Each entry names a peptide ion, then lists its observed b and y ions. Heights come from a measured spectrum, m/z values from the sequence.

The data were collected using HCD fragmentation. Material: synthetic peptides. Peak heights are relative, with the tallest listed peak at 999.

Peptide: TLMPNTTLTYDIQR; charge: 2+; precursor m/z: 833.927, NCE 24
mass 175.119; height 10; ion y1
mass 215.139; height 320; ion b2
mass 303.178; height 20; ion y2
mass 346.180; height 50; ion b3
mass 416.262; height 30; ion y3
mass 531.289; height 30; ion y4
mass 658.323; height 20; ion b6
mass 661.341; height 999; ion y11++
mass 694.352; height 50; ion y5
mass 726.861; height 420; ion y12++
mass 795.400; height 110; ion y6
mass 908.484; height 70; ion y7
mass 1009.531; height 70; ion y8
mass 1110.579; height 50; ion y9
mass 1224.622; height 30; ion y10
mass 1321.675; height 320; ion y11
mass 1452.715; height 30; ion y12

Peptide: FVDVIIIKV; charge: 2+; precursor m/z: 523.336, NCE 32
mass 118.086; height 30; ion y1
mass 246.181; height 569; ion y2
mass 247.144; height 450; ion b2
mass 359.265; height 330; ion y3
mass 362.171; height 490; ion b3
mass 461.239; height 140; ion b4
mass 472.349; height 210; ion y4
mass 574.324; height 140; ion b5
mass 585.433; height 290; ion y5
mass 684.502; height 140; ion y6
mass 687.408; height 60; ion b6
mass 799.529; height 999; ion y7
mass 898.597; height 160; ion y8

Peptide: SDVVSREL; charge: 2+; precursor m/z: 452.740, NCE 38
mass 132.102; height 20; ion y1
mass 203.066; height 380; ion b2
mass 261.145; height 20; ion y2
mass 302.135; height 110; ion b3
mass 417.246; height 60; ion y3
mass 504.278; height 839; ion y4
mass 603.346; height 999; ion y5
mass 702.414; height 350; ion y6
mass 817.441; height 50; ion y7

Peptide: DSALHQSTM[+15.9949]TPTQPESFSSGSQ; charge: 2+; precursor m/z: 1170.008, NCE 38
mass 147.076; height 719; ion y1
mass 234.108; height 529; ion y2
mass 274.103; height 210; ion b3
mass 291.130; height 230; ion y3
mass 378.162; height 200; ion y4
mass 387.187; height 120; ion b4
mass 465.194; height 200; ion y5
mass 524.246; height 899; ion b5
mass 612.262; height 90; ion y6
mass 652.305; height 999; ion b6
mass 739.337; height 390; ion b7
mass 840.385; height 200; ion b8
mass 925.390; height 410; ion y9
mass 987.420; height 240; ion b9
mass 1088.468; height 230; ion b10
mass 1414.627; height 130; ion b13

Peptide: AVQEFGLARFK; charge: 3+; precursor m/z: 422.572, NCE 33
mass 147.113; height 70; ion y1
mass 171.113; height 260; ion b2
mass 261.163; height 20; ion y4++
mass 294.181; height 80; ion y2
mass 299.171; height 10; ion b3
mass 317.705; height 70; ion y5++
mass 346.216; height 190; ion y6++
mass 419.750; height 210; ion y7++
mass 450.282; height 130; ion y3
mass 484.272; height 50; ion y8++
mass 521.319; height 709; ion y4
mass 548.301; height 40; ion y9++
mass 634.404; height 240; ion y5
mass 691.425; height 999; ion y6
mass 838.493; height 739; ion y7
mass 967.536; height 220; ion y8

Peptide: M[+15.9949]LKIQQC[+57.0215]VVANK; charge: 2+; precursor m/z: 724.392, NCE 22
mass 147.113; height 255; ion y1
mass 261.127; height 311; ion b2
mass 261.156; height 655; ion y2
mass 332.193; height 999; ion y3
mass 389.222; height 300; ion b3
mass 431.261; height 444; ion y4
mass 459.730; height 89; ion b7++
mass 502.306; height 466; ion b4
mass 509.265; height 300; ion b8++
mass 558.799; height 244; ion b9++
mass 594.332; height 855; ion y10++
mass 630.364; height 266; ion b5
mass 651.339; height 178; ion b11++
mass 690.360; height 211; ion y6
mass 758.423; height 200; ion b6
mass 818.419; height 255; ion y7
mass 918.454; height 78; ion b7
mass 946.477; height 588; ion y8
mass 1017.522; height 344; ion b8
mass 1059.562; height 566; ion y9
mass 1116.590; height 710; ion b9
mass 1187.628; height 621; ion b10
mass 1301.670; height 211; ion b11

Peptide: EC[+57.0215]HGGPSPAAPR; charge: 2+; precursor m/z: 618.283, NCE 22
mass 272.172; height 140; ion y2
mass 290.081; height 30; ion b2
mass 343.209; height 30; ion y3
mass 427.139; height 190; ion b3
mass 473.746; height 999; ion y10++
mass 484.161; height 110; ion b4
mass 511.299; height 120; ion y5
mass 541.182; height 100; ion b5
mass 553.762; height 280; ion y11++
mass 695.383; height 150; ion y7
mass 725.267; height 20; ion b7
mass 752.405; height 170; ion y8
mass 809.426; height 320; ion y9
mass 893.357; height 20; ion b9
mass 946.485; height 80; ion y10
mass 964.394; height 110; ion b10

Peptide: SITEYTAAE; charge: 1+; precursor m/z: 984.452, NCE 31
mass 148.060; height 187; ion y1
mass 201.123; height 765; ion b2
mass 219.098; height 484; ion y2
mass 290.135; height 109; ion y3
mass 302.171; height 827; ion b3
mass 391.182; height 281; ion y4
mass 431.214; height 999; ion b4
mass 554.246; height 156; ion y5
mass 594.277; height 297; ion b5
mass 695.325; height 234; ion b6
mass 766.362; height 219; ion b7
mass 837.399; height 125; ion b8